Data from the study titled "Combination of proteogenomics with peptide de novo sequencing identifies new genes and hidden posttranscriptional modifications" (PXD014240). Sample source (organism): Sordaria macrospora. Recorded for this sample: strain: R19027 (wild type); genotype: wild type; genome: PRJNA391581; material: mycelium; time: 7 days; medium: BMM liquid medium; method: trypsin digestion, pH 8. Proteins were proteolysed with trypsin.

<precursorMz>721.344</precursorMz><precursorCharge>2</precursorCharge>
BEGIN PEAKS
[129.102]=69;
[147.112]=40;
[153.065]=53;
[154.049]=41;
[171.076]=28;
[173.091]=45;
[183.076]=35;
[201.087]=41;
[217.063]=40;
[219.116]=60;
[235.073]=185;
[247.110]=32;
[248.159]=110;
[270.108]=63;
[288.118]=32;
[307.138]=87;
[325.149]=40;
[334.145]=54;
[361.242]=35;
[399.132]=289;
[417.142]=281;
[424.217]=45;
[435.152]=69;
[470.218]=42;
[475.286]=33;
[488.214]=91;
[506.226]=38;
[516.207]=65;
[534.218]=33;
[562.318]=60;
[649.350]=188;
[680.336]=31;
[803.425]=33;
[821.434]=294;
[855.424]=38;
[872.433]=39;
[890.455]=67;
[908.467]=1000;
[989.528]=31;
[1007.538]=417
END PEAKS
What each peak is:
y1-H2O	129.102
y1	147.112
a2	173.091
b2-H2O	183.076
b2	201.087
int. SM[+15.9949]-H2O	217.063
int. M[+15.9949]V-CO	219.116
int. SM[+15.9949]	235.073
int. M[+15.9949]V	247.110
y2	248.159
b3-H2O	270.108
b3	288.118
int. SM[+15.9949]V	334.145
y3	361.242
b4-H2O	417.142
b4	435.152
y4	475.286
a5	506.226
b5-H2O	516.207
b5	534.218
y5	562.318
y6	649.350
y8-H2O	803.425
y8	821.434
y9-H2O	890.455
y9	908.467
y10-H2O	989.528
y10	1007.538
Candidate: EASM[+15.9949]VSTASSNLTK, probability 0.99
Modified residues: oxidation on M4
Monoisotopic mass: 1440.6766 Da
Explained intensity: 81%
Cleavages seen: 11 of 13
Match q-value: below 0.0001
Organism: Sordaria macrospora
Stretches of unproven order: E1-A2, T7-A8